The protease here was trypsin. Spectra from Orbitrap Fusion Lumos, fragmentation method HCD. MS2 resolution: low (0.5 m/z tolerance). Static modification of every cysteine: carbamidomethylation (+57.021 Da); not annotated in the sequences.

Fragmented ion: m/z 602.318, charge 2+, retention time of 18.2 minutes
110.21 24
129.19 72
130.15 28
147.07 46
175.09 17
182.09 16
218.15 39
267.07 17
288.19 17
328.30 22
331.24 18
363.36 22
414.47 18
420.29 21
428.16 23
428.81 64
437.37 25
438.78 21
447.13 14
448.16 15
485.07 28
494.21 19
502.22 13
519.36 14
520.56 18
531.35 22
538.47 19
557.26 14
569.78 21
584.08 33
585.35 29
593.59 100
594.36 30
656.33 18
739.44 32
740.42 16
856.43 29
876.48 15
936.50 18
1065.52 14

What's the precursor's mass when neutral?
1202.621 Da = 2 × (m/z − 1.00728).

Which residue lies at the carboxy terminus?
Lysine (K)

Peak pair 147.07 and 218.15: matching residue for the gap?
The match is alanine (A): gap 71.08, residue mass 71.04.

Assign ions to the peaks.
147.07 (y1 +K); 218.15 (y2 +A); 331.24 (y3 +L); 531.35 (y5 +AE); 739.44 (y7 +HA); 876.48 (y8 +H); 438.78 (y8++); 538.47 (y10++ +AQ); 129.19 (y1-H2O); 182.09 (b2-H2O); 448.16 (b4-NH3); 656.33 (b6-NH3); 856.43 (b8-NH3); 328.30 (b3 or b6-H2O++); 437.37 (b8++ or a4); 585.35 (y6-NH3 or b5-NH3); 593.59 (precursor-H2O++); 110.21 (imm. H); 740.42 (y7 iso1)

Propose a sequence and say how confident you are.
1) QAQHHAAELAK: firm, 99%

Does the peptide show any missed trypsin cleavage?
Missed cleavages: none.

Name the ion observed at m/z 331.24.
m/z 331.24 represents y3, namely the last 3 residues (LAK), charge 1+.

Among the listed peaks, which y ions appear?
y1, y2, y3, y5, y7, y8 and y10.

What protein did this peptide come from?
Basal body component (Tb08.11J15.740, Q57YK8), residues 1076 to 1086.